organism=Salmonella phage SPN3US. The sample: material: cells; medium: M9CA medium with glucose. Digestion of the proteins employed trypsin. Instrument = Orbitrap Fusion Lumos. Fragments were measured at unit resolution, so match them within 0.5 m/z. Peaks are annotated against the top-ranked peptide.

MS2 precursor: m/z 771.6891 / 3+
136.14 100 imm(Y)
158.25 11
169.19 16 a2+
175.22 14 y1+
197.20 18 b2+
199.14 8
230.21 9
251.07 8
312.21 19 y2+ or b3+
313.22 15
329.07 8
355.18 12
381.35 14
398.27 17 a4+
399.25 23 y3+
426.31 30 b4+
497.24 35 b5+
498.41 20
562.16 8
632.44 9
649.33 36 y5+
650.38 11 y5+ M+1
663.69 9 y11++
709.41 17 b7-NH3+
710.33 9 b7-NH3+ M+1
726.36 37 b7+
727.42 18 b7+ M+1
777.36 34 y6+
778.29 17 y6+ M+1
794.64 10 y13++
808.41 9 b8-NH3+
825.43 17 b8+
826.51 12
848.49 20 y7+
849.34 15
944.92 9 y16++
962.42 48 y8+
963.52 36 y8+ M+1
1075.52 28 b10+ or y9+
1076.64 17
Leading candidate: (+26)-LGDNANDVYSYLNAQSYSHR [probable]
Modified residues: an acetaldehyde adduct on the N-terminus | Precursor error: -0.1 ppm | Bond coverage: 12 of 19 | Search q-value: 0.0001 | Source protein: Uncharacterized protein (SPN3US_0022, G5DEB5) | Protein positions: 496-515 | Species: Salmonella phage